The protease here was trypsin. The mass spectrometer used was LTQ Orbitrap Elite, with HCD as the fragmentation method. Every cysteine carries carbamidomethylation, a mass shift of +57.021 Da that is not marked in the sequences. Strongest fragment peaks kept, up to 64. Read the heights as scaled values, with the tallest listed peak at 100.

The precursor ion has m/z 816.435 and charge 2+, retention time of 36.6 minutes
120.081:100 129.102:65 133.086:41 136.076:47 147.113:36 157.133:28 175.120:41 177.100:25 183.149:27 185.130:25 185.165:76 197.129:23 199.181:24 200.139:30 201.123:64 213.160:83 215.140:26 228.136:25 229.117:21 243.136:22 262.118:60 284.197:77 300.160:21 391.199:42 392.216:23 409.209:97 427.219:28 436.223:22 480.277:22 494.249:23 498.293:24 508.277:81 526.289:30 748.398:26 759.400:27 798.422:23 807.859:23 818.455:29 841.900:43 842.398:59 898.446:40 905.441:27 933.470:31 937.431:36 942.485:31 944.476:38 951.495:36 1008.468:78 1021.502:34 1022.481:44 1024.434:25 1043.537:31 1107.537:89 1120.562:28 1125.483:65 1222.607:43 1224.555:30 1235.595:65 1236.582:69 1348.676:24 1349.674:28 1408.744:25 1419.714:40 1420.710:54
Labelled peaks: y1 +K = 147.11, y9 = 1021.50, y10 +V = 1120.56, y11 +D = 1235.60, y12 +I = 1348.68, y13 +A = 1419.71, b2 +VI = 213.16, b3 +A = 284.20, y1-H2O = 129.10, y2-H2O = 200.14, y2-NH3 = 201.12, a2 = 185.17, immonium F = 120.08, y12 13C = 1349.67, y13 13C = 1420.71
Peptide call: VIAIDVNDGQLEFAK 0.90
PTMs: none; Formula: C73H118N18O24; Share of listed intensity explained: 31%; Observed mass: 1630.855 Da; Order not fixed by the main ion series: V1-I2, N7-A14